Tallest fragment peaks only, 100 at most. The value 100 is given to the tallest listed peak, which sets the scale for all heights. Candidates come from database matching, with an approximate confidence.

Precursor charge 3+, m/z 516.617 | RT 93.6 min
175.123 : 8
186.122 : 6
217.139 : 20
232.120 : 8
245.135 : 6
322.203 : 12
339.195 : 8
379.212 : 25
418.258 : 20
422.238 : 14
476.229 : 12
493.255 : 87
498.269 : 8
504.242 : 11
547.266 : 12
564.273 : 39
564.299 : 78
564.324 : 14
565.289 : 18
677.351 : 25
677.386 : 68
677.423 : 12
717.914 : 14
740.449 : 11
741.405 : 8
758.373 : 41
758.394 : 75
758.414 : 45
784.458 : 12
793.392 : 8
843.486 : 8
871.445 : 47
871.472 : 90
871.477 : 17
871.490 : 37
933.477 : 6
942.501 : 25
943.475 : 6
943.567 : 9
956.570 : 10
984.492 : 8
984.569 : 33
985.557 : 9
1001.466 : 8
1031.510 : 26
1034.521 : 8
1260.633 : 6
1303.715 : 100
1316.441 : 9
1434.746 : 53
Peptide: IMIRDEILANGFR (prob. 99%)
Monoisotopic mass: 1546.8290 Da | Share of listed intensity explained: 57% | Cleavages seen: 9 of 12 | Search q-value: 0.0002 | From protein: E3 ubiquitin-protein ligase (D915_007478, A0A4E0R1D9) | Measured neutral mass: 1546.829 Da | Residues whose order the peaks leave open: I3-R4, D5-E6, G11-F12
Peak annotations: y(1) at 175.123; y(3) at 379.212; y(4) at 493.255; y(5) at 564.299; y(6) at 677.386; y(6)^2 at 339.195; y(9) at 1034.521; y(11) at 1303.715; y(12) at 1434.746; b(2) at 245.135; b(6) at 758.394; b(7) at 871.472; b(8) at 984.569; y(4)-17 at 476.229; y(5)-17 at 547.266; a(2) at 217.139; a(7) at 843.486; a(8) at 956.570

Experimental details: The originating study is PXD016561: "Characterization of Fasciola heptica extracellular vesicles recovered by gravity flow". Sample species: Fasciola hepatica. The sample: material: extracellular vesicles from excretory-secretory products; time: adult stage, 5 h culture; extract: gravity flow dialysis isolation. Digestion was done with trypsin.